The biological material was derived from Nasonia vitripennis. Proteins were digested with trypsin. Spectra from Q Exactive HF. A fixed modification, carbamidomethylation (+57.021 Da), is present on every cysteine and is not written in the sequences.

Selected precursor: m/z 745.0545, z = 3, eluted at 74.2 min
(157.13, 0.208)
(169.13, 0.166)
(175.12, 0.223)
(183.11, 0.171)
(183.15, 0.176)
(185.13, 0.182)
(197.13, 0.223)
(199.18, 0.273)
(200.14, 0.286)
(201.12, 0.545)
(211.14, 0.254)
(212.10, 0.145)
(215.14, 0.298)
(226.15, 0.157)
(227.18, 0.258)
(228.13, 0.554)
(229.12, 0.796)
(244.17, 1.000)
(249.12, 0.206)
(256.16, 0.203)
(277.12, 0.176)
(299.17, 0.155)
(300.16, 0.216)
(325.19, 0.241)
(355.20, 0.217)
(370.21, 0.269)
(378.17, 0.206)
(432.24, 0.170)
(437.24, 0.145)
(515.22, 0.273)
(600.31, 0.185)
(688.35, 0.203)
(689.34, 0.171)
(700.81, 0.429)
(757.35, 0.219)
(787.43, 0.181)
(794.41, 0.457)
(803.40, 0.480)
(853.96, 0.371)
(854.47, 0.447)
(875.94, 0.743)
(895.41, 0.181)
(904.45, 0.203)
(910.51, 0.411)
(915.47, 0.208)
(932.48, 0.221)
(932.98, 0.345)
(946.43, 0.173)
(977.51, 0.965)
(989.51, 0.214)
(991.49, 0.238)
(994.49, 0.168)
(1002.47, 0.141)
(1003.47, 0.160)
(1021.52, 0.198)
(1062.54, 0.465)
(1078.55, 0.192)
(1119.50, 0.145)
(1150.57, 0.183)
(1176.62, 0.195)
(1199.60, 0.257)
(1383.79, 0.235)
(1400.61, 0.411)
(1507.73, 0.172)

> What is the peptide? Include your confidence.
AALNLYTSSLHFQVSEVEPK [0.99]

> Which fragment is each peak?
{"y2+": 244.17, "y15++": 875.94, "y9+": 1062.54, "y14++": 794.41, "y16++ 13C": 932.98, "b4+": 370.21, "y10+": 1199.60, "y16++": 932.48, "y3-H2O+": 355.20, "y17++": 989.51, "y8+": 915.47, "y6+": 688.35, "b9-NH3+": 904.45, "b3+": 256.16, "y10++": 600.31, "y7+": 787.43, "y2-H2O+": 226.15, "internal ALN": 299.17}

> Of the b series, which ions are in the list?
b3 and b4.

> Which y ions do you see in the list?
y2, y6, y7, y8, y9, y10, y14, y15, y16 and y17.